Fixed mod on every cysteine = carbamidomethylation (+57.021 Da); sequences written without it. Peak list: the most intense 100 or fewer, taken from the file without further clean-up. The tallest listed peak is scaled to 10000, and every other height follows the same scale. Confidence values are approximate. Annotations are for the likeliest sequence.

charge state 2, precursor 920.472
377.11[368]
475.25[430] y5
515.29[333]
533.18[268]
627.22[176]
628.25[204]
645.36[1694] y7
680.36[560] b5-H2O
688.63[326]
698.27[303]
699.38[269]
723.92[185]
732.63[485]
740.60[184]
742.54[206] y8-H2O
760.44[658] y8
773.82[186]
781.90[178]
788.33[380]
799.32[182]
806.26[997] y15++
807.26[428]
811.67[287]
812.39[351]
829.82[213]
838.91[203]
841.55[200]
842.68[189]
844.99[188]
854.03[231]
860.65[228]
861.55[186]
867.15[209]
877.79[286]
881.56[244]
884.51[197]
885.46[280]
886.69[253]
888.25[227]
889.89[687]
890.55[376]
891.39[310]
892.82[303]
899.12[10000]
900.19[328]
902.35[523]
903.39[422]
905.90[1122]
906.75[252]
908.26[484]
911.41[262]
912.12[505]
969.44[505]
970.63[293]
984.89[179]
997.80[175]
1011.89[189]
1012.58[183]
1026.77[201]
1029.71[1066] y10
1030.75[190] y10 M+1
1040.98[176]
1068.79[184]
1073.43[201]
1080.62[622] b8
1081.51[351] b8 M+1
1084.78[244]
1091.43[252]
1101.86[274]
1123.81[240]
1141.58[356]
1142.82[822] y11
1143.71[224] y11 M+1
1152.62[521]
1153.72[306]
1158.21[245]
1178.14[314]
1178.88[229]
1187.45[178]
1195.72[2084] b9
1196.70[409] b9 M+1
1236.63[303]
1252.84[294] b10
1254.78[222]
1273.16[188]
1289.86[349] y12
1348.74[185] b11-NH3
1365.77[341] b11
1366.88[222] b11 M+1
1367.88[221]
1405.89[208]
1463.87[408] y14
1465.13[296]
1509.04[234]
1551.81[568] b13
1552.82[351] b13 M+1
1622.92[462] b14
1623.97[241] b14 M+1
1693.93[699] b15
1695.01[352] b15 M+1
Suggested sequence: (carb)-WFSSFILRDGLGEAAK
Estimated confidence: 90%
Theoretical neutral mass: 1838.9315 Da; Share of listed intensity explained: 32%; Bond coverage: 12 of 15; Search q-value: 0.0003; Protein match: Inosose dehydratase (iolE, P42416); Protein positions: 71-86; Taxon: Bacillus subtilis; Neutral mass: 1838.929 Da

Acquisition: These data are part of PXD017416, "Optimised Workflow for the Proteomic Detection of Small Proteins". The analysed material came from Bacillus subtilis subsp. subtilis str. 168. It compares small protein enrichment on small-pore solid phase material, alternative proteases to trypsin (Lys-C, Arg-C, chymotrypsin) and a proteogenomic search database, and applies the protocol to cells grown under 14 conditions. Conditions of this sample: strain: 168 trp+; material: cells; extract: Lys-C digest; method: LTQ Orbitrap Elite, CID. The sample was digested using trypsin. Tandem mass spectra were obtained by CID. MS2 resolution: low (0.5 m/z tolerance).